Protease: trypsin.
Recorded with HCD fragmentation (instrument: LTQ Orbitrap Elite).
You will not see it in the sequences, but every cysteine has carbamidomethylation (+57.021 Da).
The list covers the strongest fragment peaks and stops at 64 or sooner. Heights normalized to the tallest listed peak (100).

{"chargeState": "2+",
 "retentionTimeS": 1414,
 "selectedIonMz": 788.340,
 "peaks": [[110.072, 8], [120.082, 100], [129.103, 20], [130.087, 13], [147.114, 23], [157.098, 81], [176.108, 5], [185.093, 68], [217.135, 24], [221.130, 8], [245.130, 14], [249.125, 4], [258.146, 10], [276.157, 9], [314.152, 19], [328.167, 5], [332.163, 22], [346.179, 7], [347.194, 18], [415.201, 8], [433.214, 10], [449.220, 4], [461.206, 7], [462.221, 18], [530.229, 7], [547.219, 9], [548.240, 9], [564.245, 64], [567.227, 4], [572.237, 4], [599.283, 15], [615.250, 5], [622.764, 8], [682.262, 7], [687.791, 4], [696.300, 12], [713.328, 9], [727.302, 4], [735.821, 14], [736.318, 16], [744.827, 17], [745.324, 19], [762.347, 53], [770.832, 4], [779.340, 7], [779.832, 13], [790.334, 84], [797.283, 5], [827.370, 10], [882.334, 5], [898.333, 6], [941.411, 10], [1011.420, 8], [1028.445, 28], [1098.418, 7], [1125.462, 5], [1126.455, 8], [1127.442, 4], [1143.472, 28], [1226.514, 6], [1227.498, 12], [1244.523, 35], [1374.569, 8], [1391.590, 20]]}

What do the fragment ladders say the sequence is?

The precursor has m/z 788.340 and charge 2+, which gives a neutral mass of 1574.665 Da.

y ions in order from the C-terminus, measured from water plus a proton (19.018):
y1 147.114: +128.096 = K
y2 276.157: +129.043 = E
y3 347.194: +71.037 = A
y4 462.221: +115.027 = D
y5 599.283: +137.062 = H
y6 713.328: +114.045 = N
y7 827.370: +114.042 = N
y8 941.411: +114.041 = N
y9 1028.445: +87.034 = S
y10 1143.472: +115.027 = D
y11 1244.523: +101.051 = T
y12 1391.590: +147.067 = F
Step from the last y ion to MH+: 184.08 = a gap that could be P + S

b series, N-terminal residue first, counted from a proton (1.007):
b2 185.093: +184.086 = a gap that could be P + S
b3 332.163: +147.070 = F
b4 433.214: +101.051 = T
b5 548.240: +115.026 = D

Partial sequence: <gap 184.086>FTDSNNNHDAEK.

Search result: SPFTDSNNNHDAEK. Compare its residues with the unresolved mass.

The gap of 184.086 is SP, calculated 184.085.
The whole peptide comes to 1574.660 Da, against 1574.665 measured.

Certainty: firm
Fragment ions:
147.114: y1
276.157: y2
347.194: y3
462.221: y4
599.283: y5
713.328: y6
827.370: y7
941.411: y8
1028.445: y9
1143.472: y10
572.237: y10 2+
1244.523: y11
622.764: y11 2+
1391.590: y12
696.300: y12 2+
744.827: y13 2+
185.093: b2
332.163: b3
433.214: b4
548.240: b5
615.250: b11 2+
129.103: y1-H2O
130.087: y1-NH3
258.146: y2-H2O
1011.420: y9-NH3
1125.462: y10-H2O
1126.455: y10-NH3
1226.514: y11-H2O
1227.498: y11-NH3
1374.569: y12-NH3
687.791: y12-NH3 2+
735.821: y13-H2O 2+
736.318: y13-NH3 2+
314.152: b3-H2O
415.201: b4-H2O
530.229: b5-H2O
157.098: a2
779.340: parent-H2O 2+
779.832: parent-NH3 2+
217.135: int(PF-CO)
221.130: int(FT-CO)
245.130: int(PF)
249.125: int(FT)
328.167: int(PFT-H2O)
346.179: int(PFT)
461.206: int(PFTD)
110.072: imm(H)
120.082: imm(F)
745.324: y13 2+ isotope